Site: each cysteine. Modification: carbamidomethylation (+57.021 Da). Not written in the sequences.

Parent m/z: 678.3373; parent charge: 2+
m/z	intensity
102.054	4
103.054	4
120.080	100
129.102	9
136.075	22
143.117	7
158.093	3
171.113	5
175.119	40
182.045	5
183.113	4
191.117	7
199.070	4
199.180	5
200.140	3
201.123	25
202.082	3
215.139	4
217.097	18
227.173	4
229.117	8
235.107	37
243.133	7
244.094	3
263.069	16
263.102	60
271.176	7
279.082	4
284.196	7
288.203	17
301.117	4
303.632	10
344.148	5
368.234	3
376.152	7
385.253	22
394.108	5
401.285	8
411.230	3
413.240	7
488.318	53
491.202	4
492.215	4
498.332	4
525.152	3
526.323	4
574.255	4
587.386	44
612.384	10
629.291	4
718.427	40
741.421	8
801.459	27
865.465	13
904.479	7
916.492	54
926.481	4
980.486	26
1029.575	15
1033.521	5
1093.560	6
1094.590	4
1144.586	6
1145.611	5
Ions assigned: {"120.08": "Imm-F", "263.10": "b_2+", "916.49": "y_8-CH4SO+", "488.32": "y_4+", "587.39": "y_5+", "175.12": "y_1+", "718.43": "y_6+", "235.11": "a_2+", "801.46": "y_7-CH4SO+", "980.49": "y_8+", "201.12": "SL internal", "288.20": "y_2+", "263.07": "DM[Oxidation] internal", "1029.58": "y_9-CH4SO+", "865.47": "y_7+", "229.12": "DI internal", "401.29": "y_3+", "271.18": "y_2-NH3+", "376.15": "IDM[Oxidation] internal", "199.18": "LL-CO internal", "394.11": "DM[Oxidation]M internal", "279.08": "M[Oxidation]M internal", "183.11": "SL-H2O internal", "227.17": "LL internal", "158.09": "y_1-NH3+"}
First choice: FDIDM[Oxidation]MVSLLR
Estimated confidence: near certain, 99%
Error: -1.8 ppm
Intensity explained: 72%
Cleavages seen: 9 of 10
Neutral mass: 1354.660 Da
Order not fixed by the main ion series: F1-D2

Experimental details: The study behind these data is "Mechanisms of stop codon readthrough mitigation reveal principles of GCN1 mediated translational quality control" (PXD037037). Species in the dataset: Caenorhabditis elegans and Homo sapiens. Protease: trypsin. Fragmentation was carried out by HCD, with Q Exactive HF as the instrument.